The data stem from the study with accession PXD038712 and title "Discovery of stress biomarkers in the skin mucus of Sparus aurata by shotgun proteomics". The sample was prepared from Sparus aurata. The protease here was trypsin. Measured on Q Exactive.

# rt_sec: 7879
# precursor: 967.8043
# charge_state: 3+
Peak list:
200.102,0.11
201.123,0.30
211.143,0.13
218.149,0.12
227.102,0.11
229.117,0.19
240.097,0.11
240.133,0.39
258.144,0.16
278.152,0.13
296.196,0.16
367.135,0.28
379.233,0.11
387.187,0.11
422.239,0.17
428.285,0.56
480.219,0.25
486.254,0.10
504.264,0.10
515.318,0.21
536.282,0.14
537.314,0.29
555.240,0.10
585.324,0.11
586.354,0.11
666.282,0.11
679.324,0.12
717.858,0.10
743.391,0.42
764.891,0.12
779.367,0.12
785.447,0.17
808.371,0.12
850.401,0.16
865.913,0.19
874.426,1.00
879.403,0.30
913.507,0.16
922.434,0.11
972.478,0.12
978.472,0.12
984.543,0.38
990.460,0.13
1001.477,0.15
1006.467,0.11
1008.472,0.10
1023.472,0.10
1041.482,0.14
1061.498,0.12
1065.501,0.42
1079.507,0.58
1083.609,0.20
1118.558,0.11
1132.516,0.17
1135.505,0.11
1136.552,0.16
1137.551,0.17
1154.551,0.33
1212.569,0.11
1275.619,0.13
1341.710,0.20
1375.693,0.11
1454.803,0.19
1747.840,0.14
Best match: EKPDLNDQTLPPLNNFSVAEC(+57.02)QLMK (0.90)
Modifications: carbamidomethylation on C21 | Monoisotopic mass: 2900.4048 Da | Mass error: -4.7 ppm | Matched intensity: 37% | Backbone bonds with an ion: 10 of 24 | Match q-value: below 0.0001 | Protein: non-specific serine/threonine protein kinase (LOC115594431, A0A671TRU6) | Location: 40-64 | Precursor neutral mass: 2900.391 Da
Peak assignments:
278.152 y2
679.324 y5
808.371 y6
879.403 y7
978.472 y8
1065.501 y9
1212.569 y10
1747.840 y15
874.426 y15++
258.144 b2
1041.482 b9
865.913 y15-NH3++
972.478 y17-H2O++
240.133 b2-H2O
227.102 b4-NH3++
1023.472 b9-H2O
1136.552 b10-H2O
387.187 internal SVAE
422.239 internal PPLN
536.282 internal PPLNN
555.240 internal PDLND
1137.551 b10-H2O 13C